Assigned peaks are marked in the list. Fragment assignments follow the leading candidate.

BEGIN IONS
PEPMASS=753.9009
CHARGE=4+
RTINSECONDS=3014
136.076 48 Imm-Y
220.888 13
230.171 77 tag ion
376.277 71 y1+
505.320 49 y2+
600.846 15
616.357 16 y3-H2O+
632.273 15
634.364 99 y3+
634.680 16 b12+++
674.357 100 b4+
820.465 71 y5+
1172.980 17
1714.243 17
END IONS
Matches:
1. [TMT6plex]-VTEDERDK[TMT6plex]VLEEYQSVEEK[TMT6plex] [0.90]
Mods: a TMT 6/10/11-plex tag on the N-terminus, a TMT 6/10/11-plex tag on K8 and a TMT 6/10/11-plex tag on K19 | Formula: C122[13C]12H217N28[15N]3O46 | Matched intensity: 88% | Bonds covered: 6 of 18 | Organism: Danio rerio | Precursor neutral mass: 3011.574 Da

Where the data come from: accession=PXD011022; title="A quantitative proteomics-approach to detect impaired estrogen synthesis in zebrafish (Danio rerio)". In terms of species, the sample is from Danio rerio. Sample details: material: testis; time: 21 days exposure. Digestion protease: trypsin. The experiment used Q Exactive as its mass spectrometer.